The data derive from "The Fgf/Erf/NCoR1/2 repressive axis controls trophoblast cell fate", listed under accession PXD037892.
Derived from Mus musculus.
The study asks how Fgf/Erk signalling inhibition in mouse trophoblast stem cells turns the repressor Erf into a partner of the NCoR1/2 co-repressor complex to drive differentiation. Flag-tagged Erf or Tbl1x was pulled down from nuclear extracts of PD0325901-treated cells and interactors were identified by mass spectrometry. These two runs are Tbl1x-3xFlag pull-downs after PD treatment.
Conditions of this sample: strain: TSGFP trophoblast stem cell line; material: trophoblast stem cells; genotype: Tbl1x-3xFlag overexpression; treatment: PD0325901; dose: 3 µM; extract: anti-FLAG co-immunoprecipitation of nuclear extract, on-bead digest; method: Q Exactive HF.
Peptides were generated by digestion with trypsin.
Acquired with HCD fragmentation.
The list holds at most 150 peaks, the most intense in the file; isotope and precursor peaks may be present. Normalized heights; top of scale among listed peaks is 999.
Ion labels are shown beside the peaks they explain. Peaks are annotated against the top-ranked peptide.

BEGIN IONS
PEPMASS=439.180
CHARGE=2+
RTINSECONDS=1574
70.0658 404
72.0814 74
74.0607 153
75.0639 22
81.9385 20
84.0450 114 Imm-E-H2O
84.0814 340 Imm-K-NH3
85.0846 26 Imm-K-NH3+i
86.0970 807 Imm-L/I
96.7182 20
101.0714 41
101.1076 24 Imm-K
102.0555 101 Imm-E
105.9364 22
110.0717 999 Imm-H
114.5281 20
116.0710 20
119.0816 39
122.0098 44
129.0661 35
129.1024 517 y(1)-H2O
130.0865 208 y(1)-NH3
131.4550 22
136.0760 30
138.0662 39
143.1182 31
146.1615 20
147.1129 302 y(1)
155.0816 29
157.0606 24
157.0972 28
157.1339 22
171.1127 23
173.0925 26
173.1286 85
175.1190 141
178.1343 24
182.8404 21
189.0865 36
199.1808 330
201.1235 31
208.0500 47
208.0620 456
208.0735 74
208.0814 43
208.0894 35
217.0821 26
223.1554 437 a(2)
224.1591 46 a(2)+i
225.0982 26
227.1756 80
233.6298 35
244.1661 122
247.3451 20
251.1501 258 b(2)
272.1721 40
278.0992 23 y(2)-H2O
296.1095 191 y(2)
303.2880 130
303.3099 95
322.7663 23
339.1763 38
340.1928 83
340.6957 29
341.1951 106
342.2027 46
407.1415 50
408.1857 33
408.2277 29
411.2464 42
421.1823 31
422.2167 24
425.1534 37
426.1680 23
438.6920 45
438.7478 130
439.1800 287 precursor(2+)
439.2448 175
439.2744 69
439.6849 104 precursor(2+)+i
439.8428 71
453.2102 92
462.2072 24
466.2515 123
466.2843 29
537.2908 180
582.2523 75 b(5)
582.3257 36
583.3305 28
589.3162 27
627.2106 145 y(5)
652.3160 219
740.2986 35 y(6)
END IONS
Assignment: HISEDC[+45.9877]K
ID confidence: 0.45
Also possible: HISDEC[+45.9877]K - 0.40
The order of two neighbouring residues is in doubt.
Measured neutral mass: 876.345 Da